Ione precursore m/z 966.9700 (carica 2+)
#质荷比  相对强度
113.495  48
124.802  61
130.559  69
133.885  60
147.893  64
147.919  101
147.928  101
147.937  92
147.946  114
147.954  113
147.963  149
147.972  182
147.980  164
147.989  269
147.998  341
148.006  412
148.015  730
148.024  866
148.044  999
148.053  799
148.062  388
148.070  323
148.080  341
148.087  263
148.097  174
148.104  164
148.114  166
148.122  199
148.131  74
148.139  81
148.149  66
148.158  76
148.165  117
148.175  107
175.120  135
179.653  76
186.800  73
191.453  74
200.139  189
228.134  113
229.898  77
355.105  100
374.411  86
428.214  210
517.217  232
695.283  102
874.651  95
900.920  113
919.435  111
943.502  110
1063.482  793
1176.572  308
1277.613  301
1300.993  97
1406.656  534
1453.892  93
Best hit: NLEAVETLGSTSTIC(+57.02)SDK(+8.01) (0.90)
Mods: carbamidomethylation on C15 and a heavy SILAC label on K18
Calculated monoisotopic mass: 1931.9237 Da
Neutral mass: 1931.925 Da
Residues the ladder does not order: N1-L2, E3-A4, G9-S10, T11-I14, C15-K18
Peak annotations: a2 (200.14), b2 (228.13), b4 (428.21), y4 (517.22), y8 (919.44), y10 (1063.48), y11 (1176.57), y12 (1277.61), y13 (1406.66)

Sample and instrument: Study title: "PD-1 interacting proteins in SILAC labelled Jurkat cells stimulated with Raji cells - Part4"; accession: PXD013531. Sample source (organism): Homo sapiens. Protein digestion was performed with trypsin. What were the spectra measured on? Orbitrap Fusion Lumos. Peaks come from MaxQuant's processed lists, in which most multiply charged fragments are given as 1+.